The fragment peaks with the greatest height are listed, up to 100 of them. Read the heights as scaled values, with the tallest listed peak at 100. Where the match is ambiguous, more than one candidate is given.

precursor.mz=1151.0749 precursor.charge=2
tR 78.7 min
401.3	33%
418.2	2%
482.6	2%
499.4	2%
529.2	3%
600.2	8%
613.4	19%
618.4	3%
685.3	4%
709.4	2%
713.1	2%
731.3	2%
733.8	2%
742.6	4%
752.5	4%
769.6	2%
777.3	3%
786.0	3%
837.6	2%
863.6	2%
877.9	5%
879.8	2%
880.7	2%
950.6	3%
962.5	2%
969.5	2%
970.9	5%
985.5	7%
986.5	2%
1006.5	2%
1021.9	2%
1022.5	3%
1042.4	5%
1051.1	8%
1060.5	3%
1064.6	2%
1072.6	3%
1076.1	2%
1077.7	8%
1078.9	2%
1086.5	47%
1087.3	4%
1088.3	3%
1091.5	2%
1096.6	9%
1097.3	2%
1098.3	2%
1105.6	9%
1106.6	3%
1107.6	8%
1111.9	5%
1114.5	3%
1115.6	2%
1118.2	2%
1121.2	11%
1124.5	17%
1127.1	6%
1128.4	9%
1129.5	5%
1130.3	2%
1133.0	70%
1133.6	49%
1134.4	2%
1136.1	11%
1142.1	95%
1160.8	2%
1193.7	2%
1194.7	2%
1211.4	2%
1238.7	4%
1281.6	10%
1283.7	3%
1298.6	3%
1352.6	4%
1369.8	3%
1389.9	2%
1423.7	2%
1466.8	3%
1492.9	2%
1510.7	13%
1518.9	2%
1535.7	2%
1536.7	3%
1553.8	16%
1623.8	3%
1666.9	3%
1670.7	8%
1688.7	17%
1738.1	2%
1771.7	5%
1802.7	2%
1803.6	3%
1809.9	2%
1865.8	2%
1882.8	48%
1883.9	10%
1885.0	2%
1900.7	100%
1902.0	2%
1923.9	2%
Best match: EAC(cam)WAISNASSGGLQRPDIIR, confident
Chemical formula: C97H157N31O32S | Theoretical neutral mass: 2300.1332 Da | Precursor error: +0.9 ppm | Matched intensity: 57% | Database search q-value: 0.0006 | From protein: Importin subunit alpha (SRP1, Q02821) | Position in protein: 402-422 | Species: Saccharomyces cerevisiae | Measured neutral mass: 2300.135 Da | Residues the ladder does not order: A5-I6, S7-N8, G12-R16, P17-D18, I19-R21
Ion assignments: y3 (401.3) | y5 (613.4) | y10 (1124.5) | y12 (1298.6) | y13 (1369.8) | y13++ (685.3) | y15++ (786.0) | y17++ (877.9) | y18++ (970.9) | y19++ (1051.1) | y20++ (1086.5) | b6 (731.3) | b16 (1688.7) | b18 (1900.7) | y10-NH3 (1107.6) | y12-NH3 (1281.6) | y13-NH3 (1352.6) | y14-NH3 (1466.8) | y15-NH3 (1553.8) | b4-H2O (529.2) | b5-H2O (600.2) | b16-H2O (1670.7) | b18-H2O (1882.8) | precursor-H2O++ (1142.1) | b18-H2O isotope (1883.9)

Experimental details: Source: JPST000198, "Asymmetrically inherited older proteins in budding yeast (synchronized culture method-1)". The sample derives from Saccharomyces cerevisiae. Cleaved with trypsin. Tandem mass spectra were obtained on LTQ Orbitrap. Fragment tolerance: 0.5 m/z.